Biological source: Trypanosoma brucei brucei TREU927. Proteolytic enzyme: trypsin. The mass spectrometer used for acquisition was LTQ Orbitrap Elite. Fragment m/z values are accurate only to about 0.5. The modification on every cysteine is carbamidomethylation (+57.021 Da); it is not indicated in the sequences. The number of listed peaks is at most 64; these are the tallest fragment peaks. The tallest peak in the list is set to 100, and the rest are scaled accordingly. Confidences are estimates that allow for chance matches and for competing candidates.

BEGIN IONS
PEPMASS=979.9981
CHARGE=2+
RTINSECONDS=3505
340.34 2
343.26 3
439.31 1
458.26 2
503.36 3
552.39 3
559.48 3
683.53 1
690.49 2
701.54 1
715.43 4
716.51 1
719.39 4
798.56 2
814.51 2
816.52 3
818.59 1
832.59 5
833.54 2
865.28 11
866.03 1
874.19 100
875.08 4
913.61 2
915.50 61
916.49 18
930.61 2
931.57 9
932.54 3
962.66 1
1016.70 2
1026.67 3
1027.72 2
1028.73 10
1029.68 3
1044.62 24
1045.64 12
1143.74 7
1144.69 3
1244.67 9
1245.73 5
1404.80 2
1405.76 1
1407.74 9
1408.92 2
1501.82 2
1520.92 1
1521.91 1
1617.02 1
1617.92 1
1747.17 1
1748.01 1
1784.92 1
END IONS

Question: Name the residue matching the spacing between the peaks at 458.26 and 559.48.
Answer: Gap 101.22: threonine (T), residue mass 101.05.

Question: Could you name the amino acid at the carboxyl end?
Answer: Arginine, written R.

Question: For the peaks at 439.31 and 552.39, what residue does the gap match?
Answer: Gap: 113.08 | Match: leucine or isoleucine (L/I) | Residue mass: 113.08

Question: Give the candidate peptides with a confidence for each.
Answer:
1. VIPELYTDIPQMTDPAR [99%]

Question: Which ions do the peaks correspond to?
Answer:
ion	m/z
y3	343.26
b4	439.31
y4	458.26
b5	552.39
y5	559.48
y6	690.49
b6	715.43
b6 M+1	716.51
b7	816.52
y15-H2O²⁺	865.28
y15²⁺	874.19
y8	915.50
y8 M+1	916.49
y16²⁺	930.61
b8	931.57
b8 M+1	932.54
a9	1016.70
b9-H2O	1026.67
b9-H2O M+1	1027.72
y9	1028.73
y9 M+1	1029.68
b9	1044.62
b9 M+1	1045.64
y10	1143.74
y10 M+1	1144.69
y11	1244.67
y11 M+1	1245.73
y12	1407.74
y12 M+1	1408.92
b13	1501.82
b16	1784.92